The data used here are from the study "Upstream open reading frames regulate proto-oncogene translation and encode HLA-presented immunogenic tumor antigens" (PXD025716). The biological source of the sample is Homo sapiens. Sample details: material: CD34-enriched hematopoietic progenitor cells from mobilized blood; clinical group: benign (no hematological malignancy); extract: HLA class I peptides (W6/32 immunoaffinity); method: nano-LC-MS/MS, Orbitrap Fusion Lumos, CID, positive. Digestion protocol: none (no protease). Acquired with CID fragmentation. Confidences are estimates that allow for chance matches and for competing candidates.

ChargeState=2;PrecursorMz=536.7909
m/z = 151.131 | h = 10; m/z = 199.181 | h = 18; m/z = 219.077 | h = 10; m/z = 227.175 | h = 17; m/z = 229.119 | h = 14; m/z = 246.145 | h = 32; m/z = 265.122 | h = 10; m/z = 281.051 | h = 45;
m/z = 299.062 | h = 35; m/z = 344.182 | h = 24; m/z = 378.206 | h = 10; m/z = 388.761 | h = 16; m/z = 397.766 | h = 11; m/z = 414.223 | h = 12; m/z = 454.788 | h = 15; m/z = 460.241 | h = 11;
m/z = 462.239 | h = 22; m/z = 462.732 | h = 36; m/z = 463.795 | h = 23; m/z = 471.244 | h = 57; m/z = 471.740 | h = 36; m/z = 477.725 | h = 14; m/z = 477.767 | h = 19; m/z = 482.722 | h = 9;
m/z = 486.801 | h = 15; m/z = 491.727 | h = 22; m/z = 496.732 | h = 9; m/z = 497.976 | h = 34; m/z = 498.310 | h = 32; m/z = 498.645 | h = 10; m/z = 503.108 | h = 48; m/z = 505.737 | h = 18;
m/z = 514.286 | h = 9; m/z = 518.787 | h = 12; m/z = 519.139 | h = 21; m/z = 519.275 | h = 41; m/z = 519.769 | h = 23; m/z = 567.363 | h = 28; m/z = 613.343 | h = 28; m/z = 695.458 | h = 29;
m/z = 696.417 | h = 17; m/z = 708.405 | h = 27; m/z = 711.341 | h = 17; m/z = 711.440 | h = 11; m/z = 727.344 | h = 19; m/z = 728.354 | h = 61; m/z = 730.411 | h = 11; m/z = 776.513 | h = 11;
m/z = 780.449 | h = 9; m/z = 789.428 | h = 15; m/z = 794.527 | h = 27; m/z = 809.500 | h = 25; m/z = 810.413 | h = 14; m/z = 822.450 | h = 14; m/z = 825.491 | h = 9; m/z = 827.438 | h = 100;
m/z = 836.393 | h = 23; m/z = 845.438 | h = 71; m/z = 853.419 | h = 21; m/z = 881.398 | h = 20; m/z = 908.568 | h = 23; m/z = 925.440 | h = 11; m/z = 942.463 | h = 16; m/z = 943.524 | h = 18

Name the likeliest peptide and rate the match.
QRTNLDVNL [99%]

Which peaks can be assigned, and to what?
{"b7": 827.438, "b8^2": 471.244, "b8-17^2": 462.732, "y2": 246.145, "b5": 613.343, "b8-18^2": 462.239, "b6-17": 711.341, "b7-17": 810.413, "y2-17": 229.119, "b7^2": 414.223, "y4": 460.241}

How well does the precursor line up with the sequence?
Theoretical m/z 536.7909; mass error 0.0 ppm.

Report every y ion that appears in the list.
y2 and y4.

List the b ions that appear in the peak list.
b5, b7 and b8.

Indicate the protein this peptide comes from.
E3 ubiquitin-protein ligase UBR5 (UBR5, O95071), residues 210 to 218.